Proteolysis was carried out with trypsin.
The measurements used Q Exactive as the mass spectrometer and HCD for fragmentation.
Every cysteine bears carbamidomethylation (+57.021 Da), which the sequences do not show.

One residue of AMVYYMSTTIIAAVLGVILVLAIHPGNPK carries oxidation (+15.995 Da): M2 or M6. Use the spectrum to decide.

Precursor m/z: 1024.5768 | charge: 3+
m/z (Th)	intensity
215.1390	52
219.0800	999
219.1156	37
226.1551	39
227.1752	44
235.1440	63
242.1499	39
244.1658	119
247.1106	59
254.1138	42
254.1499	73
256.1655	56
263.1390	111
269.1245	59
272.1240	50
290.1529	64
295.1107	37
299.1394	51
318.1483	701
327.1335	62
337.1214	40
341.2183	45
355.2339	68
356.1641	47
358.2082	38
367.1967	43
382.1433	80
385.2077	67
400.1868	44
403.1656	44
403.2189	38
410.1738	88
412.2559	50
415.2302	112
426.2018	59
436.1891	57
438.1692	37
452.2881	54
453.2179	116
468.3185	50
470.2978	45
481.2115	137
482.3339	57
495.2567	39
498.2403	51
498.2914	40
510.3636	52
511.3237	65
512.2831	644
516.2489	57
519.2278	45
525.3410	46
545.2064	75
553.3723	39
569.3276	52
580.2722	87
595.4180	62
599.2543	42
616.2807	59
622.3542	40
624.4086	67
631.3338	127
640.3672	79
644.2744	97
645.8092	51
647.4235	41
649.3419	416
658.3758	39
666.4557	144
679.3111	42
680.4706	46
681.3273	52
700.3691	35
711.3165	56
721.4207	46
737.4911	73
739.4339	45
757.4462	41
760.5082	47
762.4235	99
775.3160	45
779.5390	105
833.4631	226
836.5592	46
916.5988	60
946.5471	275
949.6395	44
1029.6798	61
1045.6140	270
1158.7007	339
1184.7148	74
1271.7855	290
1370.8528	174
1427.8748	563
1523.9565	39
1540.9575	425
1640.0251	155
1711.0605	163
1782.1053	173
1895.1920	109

The position is M2, as in AM[+15.9949]VYYMSTTIIAAVLGVILVLAIHPGNPK. It is M2, and not M6, that fits b2 at 219.0800, b3 at 318.1483 and b4 at 481.2115.

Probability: 0.99
Peak annotations: y2 244.1658; y3 358.2082; y4 415.2302; y5 512.2831; y6 649.3419; y7 762.4235; y8 833.4631; y9 946.5471; y10 1045.6140; y11 1158.7007; y12 1271.7855; y13 1370.8528; y14 1427.8748; y15 1540.9575; y16 1640.0251; y17 1711.0605; y18 1782.1053; y19 1895.1920; b2 219.0800; b3 318.1483; b4 481.2115; b5 644.2744; b6 775.3160; y2-H2O 226.1551; y5-NH3 495.2567; b3-CH4SO 254.1499; b6-CH4SO 711.3165; a3 290.1529; a4 453.2179; a5 616.2807; internal TI 215.1390; internal M[+15.9949]V-CO 219.1156; internal II 227.1752; internal VY-CO 235.1440; internal AAV 242.1499; internal M[+15.9949]V 247.1106; internal IAA 256.1655; internal VY 263.1390; internal PGN 269.1245; internal YM 295.1107; internal YY-CO 299.1394; internal YY 327.1335; internal AVLG 341.2183; internal IAAV 355.2339; internal YMS 382.1433; internal STTI 403.2189; internal M[+15.9949]VY 410.1738; internal VYY 426.2018; internal YYMS 545.2064